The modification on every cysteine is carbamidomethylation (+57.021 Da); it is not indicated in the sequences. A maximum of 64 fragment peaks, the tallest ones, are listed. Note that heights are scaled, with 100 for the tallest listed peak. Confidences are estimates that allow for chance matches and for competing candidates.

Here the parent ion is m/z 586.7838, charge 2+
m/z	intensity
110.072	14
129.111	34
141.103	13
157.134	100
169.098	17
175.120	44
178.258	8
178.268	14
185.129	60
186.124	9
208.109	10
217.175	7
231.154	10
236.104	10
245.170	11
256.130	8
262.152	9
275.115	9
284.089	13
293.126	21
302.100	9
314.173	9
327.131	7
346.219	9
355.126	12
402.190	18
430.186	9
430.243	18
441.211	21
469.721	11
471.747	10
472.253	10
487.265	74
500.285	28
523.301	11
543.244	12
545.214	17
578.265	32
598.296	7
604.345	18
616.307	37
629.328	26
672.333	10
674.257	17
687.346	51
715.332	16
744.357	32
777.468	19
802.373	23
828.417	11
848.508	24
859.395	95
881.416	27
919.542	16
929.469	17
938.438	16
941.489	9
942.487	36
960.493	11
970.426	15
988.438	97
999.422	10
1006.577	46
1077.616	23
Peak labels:
y(1) +R 175.120
y(2) +S 262.152
y(4) +PA 430.243
y(5) +G 487.265
y(6) +Q[Deamidated] 616.307
y(7) +A 687.346
y(8) +D 802.373
y(9) +G 859.395
y(10) +E 988.438
b(2) +AL 185.129
b(3) +E 314.173
y(6)-H2O 598.296
y(10)-H2O 970.426
a(2) 157.134
parent-NH3^2 578.265
internal PA-CO 141.103
internal PA 169.098
internal PAS 256.130
internal EGD-H2O 284.089
internal EGD 302.100
First choice: ALEGDAQ[Deamidated]GPASR
ID confidence: 99%
Other possibilities: none
Chemical formula: C47H77N15O20
Theoretical neutral mass: 1171.5469 Da
Mass error: +5.2 ppm
Intensity explained: 50%
Bonds covered: 9 of 11
Species: Rhizobium etli
Measured neutral mass: 1171.553 Da
Order taken from the database: A1-L2, P9-A10

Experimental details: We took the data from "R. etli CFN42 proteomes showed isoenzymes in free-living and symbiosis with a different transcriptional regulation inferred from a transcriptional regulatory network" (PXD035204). Sample species: Rhizobium etli CFN 42. Conditions of this sample: strain: CFN42; material: bacteroids from root nodules; setting: symbiosis with Phaseolus vulgaris; time: 18 days post-inoculation. Digested with trypsin. Run on LTQ, fragmented with HCD.